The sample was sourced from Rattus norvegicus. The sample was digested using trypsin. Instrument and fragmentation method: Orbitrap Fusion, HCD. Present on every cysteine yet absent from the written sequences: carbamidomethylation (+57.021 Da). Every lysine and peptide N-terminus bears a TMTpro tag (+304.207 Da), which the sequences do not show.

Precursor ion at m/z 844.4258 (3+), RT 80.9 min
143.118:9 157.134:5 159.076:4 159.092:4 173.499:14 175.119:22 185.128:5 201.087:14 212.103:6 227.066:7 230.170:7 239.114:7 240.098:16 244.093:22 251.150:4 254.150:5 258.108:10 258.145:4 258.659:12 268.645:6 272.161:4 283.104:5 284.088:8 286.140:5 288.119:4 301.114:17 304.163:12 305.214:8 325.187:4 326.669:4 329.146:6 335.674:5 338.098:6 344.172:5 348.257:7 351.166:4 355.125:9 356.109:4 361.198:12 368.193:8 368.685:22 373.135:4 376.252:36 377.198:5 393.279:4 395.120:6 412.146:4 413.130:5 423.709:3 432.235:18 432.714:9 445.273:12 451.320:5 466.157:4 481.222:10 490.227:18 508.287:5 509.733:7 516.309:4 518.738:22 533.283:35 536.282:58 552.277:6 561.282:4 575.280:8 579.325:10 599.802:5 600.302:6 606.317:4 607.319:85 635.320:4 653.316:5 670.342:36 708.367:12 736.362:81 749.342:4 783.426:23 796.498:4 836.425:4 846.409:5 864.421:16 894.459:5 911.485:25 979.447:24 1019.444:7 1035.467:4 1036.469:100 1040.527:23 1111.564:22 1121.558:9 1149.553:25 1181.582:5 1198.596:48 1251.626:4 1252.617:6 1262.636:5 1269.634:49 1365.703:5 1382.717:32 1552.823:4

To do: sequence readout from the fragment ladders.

The precursor ion at m/z 844.4258 carries charge 3+, so its neutral mass is 2530.256 Da.

The y ions, taken from the C-terminus, build up from water plus a proton (19.018):
y1 175.119: +156.101 = R
y2 361.198: +186.079 = W
y3 432.235: +71.037 = A
y4 533.283: +101.048 = T
y5 670.342: +137.059 = H
y6 783.426: +113.084 = L/I
y7 911.485: +128.059 = Q
y8 1040.527: +129.042 = E
y9 1111.564: +71.037 = A
y10 1198.596: +87.032 = S
y11 1269.634: +71.038 = A
y12 1382.717: +113.083 = L/I
y14 1552.823: +170.106 = a gap consistent with A + V, or G + L/I
From the end of the y ladder to the whole peptide (MH+): 978.44 = unidentified residues

b ions read from the N-terminal end; the starting point is a proton (1.007):
b1 376.252: +375.245 = A with the terminal +304.21
b2 536.282: +160.030 = C(+57.02)
b3 607.319: +71.037 = A
b4 736.362: +129.043 = E
b5 864.421: +128.059 = Q
b6 979.447: +115.026 = D
b7 1036.469: +57.022 = G
b8 1149.553: +113.084 = L/I
b9 1262.636: +113.083 = L/I

matched_peptide = ACAEQDGILASAEQLHTAWR; calculated_mass = 2530.256 Da. Telling L from I takes more than these masses.

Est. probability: 0.99
Fragment matches: y1 = 175.119 | y2 = 361.198 | y3 = 432.235 | y4 = 533.283 | y5 = 670.342 | y5++ = 335.674 | y6 = 783.426 | y7 = 911.485 | y8 = 1040.527 | y9 = 1111.564 | y10 = 1198.596 | y10++ = 599.802 | y11 = 1269.634 | y11++ = 635.320 | y12 = 1382.717 | y14 = 1552.823 | b1 = 376.252 | b2 = 536.282 | b3 = 607.319 | b4 = 736.362 | b5 = 864.421 | b6 = 979.447 | b7 = 1036.469 | b8 = 1149.553 | b9 = 1262.636 | y2-NH3 = 344.172 | y5-NH3 = 653.316 | y5-H2O++ = 326.669 | y7-NH3 = 894.459 | y11-H2O = 1251.626 | y11-NH3 = 1252.617 | y12-NH3 = 1365.703 | b5-H2O = 846.409 | b7-NH3 = 1019.444 | a1 = 348.257 | a2 = 508.287 | a3 = 579.325 | a4 = 708.367 | a5 = 836.425 | a8 = 1121.558 | int. LA-CO = 157.134 | int. AS = 159.076 | int. LA = 185.128 | int. AE = 201.087 | int. HT = 239.114 | int. EQ-H2O = 240.098 | int. QD = 244.093 | int. LH = 251.150 | int. LAS-H2O = 254.150 | int. EQ = 258.108 | int. LAS = 272.161 | int. DGI = 286.140 | int. SAE = 288.119 | int. QDG = 301.114 | int. AEQ = 329.146 | int. EQD-H2O = 355.125 | int. EQD = 373.135 | imm(W) = 159.092 | cleaved tag = 305.214 | y10++ isotope = 600.302